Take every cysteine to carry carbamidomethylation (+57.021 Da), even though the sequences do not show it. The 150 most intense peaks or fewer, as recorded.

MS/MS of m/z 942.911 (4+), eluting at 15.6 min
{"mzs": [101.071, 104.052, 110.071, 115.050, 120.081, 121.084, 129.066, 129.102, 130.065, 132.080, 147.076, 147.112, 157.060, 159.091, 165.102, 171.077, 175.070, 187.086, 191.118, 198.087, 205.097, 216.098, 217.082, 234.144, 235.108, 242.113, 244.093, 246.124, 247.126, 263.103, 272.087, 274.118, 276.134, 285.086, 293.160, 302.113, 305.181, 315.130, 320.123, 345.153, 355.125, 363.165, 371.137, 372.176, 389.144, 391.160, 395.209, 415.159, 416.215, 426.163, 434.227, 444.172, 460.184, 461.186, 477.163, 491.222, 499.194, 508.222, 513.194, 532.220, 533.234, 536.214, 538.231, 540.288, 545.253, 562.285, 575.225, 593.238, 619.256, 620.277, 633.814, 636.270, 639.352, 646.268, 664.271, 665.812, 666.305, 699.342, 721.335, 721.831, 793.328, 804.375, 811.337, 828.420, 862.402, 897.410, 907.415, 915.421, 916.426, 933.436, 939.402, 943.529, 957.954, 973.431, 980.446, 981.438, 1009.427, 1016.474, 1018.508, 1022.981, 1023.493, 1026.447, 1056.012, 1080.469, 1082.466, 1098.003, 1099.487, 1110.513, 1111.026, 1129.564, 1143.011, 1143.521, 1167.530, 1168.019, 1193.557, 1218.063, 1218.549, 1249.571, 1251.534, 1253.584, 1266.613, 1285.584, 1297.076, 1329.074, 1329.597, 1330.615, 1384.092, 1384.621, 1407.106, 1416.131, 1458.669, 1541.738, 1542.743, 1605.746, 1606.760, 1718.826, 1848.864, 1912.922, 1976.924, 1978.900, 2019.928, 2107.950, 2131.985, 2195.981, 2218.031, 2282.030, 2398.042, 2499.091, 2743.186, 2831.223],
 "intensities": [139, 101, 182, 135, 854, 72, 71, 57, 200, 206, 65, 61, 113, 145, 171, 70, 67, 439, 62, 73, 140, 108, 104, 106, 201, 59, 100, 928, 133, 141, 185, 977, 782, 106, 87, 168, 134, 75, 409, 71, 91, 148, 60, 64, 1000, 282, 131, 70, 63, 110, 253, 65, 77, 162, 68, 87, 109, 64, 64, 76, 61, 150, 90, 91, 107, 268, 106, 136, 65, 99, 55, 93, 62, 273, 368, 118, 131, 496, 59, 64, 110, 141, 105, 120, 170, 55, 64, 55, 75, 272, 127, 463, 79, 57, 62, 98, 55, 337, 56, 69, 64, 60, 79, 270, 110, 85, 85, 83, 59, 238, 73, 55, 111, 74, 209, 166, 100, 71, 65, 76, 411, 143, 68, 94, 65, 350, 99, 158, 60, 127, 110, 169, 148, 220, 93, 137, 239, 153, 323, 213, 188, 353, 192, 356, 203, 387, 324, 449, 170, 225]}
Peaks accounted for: 147.112: y1 +K; 234.144: y2 +S; 305.181: y3 +A; 434.227: y4 +E; 562.285: y5 +Q; 699.342: y6 +H; 862.402: y7 +Y; 933.436: y8 +A; 1080.469: y9 +M(+15.99); 1193.557: y10 +L; 1330.615: y11 +H; 665.812: y11(2+); 1458.669: y12 +Q; 1605.746: y13 +F; 1718.826: y14 +I; 1976.924: y16 +EE; 2107.950: y17 +M; 1098.003: y18(2+) +S; 2282.030: y19 +S; 2743.186: y24; 274.118: b2 +SW; 389.144: b3 +D; 536.214: b4 +F; 593.238: b5 +G; 664.271: b6 +A; 811.337: b7 +F; 939.402: b8 +Q; 129.102: y1-18; 416.215: y4-18; 545.253: y5-17; 915.421: y8-18; 916.426: y8-17; 1016.474: y9-64; 532.220: y9-17(2+); 1129.564: y10-64; 1266.613: y11-64; 633.814: y11-64(2+); 721.335: y12-17(2+); 1541.738: y13-64; 1912.922: y16-64; 980.446: y16-17(2+); 2218.031: y19-64; 1407.106: y25-17(2+); 371.137: b3-18; 575.225: b5-18; 646.268: b6-18; 793.328: b7-18; 246.124: a2; 508.222: a4; 129.066: internal GA; 147.076: internal SS-28; 157.060: internal SS-18; 175.070: internal SS; 198.087: internal QS-18; 205.097: internal FG; 216.098: internal QS; 217.082: internal TD; 235.108: internal AY; 263.103: internal DF; 276.134: internal FQ; 302.113: internal WD; 320.123: internal DFG; 345.153: internal FQS-18; 363.165: internal FQS; 372.176: internal EEI; 391.160: internal DFGA; 477.163: internal SMEE; 101.071: imm(Q); 104.052: imm(M); 110.071: imm(H); 120.081: imm(F); 159.091: imm(W); 121.084: imm(F) M+1; 247.126: a2 M+1; 721.831: y12-17(2+) M+1; 1542.743: y13-64 M+1; 1606.760: y13 M+1
Peptide: SWDFGAFQSSSATDSSMEEIFQHLM(+15.99)AYHQEASK (prob. 0.99)
Matched intensity: 64%; Cleavages seen: 26 of 32; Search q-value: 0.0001; Precursor neutral mass: 3767.615 Da; Stretches of unproven order: S1-W2, S10-D14

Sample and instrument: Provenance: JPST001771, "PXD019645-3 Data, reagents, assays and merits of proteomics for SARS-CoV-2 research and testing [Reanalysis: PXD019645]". The digestion used trypsin. The instrument was Orbitrap Fusion Lumos.